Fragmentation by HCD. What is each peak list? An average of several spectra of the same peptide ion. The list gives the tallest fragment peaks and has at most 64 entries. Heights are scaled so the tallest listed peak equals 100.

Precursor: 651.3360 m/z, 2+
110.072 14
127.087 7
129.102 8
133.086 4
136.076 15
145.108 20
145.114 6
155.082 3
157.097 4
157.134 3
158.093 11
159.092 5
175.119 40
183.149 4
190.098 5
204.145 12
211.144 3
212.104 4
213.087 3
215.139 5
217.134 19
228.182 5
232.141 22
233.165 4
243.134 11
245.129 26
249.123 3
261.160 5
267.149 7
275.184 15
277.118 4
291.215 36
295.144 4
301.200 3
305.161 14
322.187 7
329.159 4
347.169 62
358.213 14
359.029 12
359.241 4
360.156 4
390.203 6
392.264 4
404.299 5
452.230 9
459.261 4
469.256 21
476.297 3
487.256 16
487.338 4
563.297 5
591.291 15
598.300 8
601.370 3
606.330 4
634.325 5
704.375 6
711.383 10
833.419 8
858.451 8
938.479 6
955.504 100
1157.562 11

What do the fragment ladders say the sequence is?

Taking the precursor at m/z 651.3360 with its charge of 2+, we get a neutral mass of 1300.657 Da.

y series, read from the C-terminus, starting from water plus a proton (19.018):
y1 175.119: +156.101 = R
y2 322.187: +147.068 = F
y3 469.256: +147.069 = F
y4 598.300: +129.044 = E
y5 711.383: +113.083 = L/I
y6 858.451: +147.068 = F
y7 955.504: +97.053 = P
What remains between the final y ion and the whole peptide (MH+)? 346.16 = a gap that fits A + M, or C + V, or D + S, after taking off the terminal +144.10 (order open)

b series (read from the N-terminus; start 1.007, a proton):
b1 232.141: +231.134 = S with the terminal +144.10
b2 347.169: +115.028 = D
b4 591.291: +244.122 = a gap that fits F + P, or L/I + M (order open)
b5 704.375: +113.084 = L/I
b6 833.419: +129.044 = E
Interval from the last b ion to the full peptide (MH+ less H2O): 450.24 = a gap of unknown composition

For the matched peptide, [iTRAQ4plex]-SDPFLEFFR, the calculated mass is 1300.657 Da. The steps do not tell L from I, so the letters chosen there are not shown by the ladders.

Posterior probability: 0.99
Peaks accounted for: 955.504 = y7 | 347.169 = b2 | 175.119 = y1 | 245.129 = internal PF | 232.141 = b1 | 469.256 = y3 | 145.108 = cleaved tag | 217.134 = internal PF-CO | 487.256 = internal PFLE | 591.291 = b4 | 305.161 = y2-NH3 | 358.213 = internal PFL | 204.145 = a1 | 243.134 = internal LE | 158.093 = y1-NH3 | 711.383 = y5 | 452.230 = y3-NH3 | 598.300 = y4 | 858.451 = y6 | 833.419 = b6 | 267.149 = internal FF-CO | 322.187 = y2 | 390.203 = internal FLE | 704.375 = b5 | 938.479 = y7-NH3 | 563.297 = a4 | 215.139 = internal LE-CO | 634.325 = internal PFLEF | 261.160 = internal FL | 295.144 = internal FF | 233.165 = internal FL-CO | 277.118 = internal EF | 360.156 = internal DPF | 329.159 = b2-H2O | 213.087 = internal DP | 249.123 = internal EF-CO